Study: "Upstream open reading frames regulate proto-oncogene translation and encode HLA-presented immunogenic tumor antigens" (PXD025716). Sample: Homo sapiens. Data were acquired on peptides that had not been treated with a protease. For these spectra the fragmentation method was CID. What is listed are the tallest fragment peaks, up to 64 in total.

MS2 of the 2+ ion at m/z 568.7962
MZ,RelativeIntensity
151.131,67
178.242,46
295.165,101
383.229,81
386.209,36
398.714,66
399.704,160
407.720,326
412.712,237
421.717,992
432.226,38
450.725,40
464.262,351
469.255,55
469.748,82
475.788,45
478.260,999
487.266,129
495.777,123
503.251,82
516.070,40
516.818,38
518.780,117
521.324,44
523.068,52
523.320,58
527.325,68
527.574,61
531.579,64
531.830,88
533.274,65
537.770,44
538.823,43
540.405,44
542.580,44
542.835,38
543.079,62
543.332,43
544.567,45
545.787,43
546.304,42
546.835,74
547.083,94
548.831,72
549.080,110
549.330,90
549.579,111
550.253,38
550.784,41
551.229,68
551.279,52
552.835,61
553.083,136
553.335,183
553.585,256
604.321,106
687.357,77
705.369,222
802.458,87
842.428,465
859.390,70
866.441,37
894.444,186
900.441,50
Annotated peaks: 478.260 b8 2+, 421.717 b7 2+, 842.428 b7, 412.712 b7-H2O 2+, 705.369 b6, 604.321 b5, 295.165 y2, 469.748 b8-NH3 2+, 687.357 b6-H2O, 533.274 y4, 469.255 b8-H2O 2+, 432.226 y3, 866.441 y7
Top hit: NRLGYTHLY
Chance of being right: 0.99
Molecular formula: C52H77N15O14
Theoretical neutral mass: 1135.5774 Da
Precursor error: +0.4 ppm
Explained intensity: 44%
Measured neutral mass: 1135.578 Da
Residues the ladder does not order: N1-R2, L3-Y5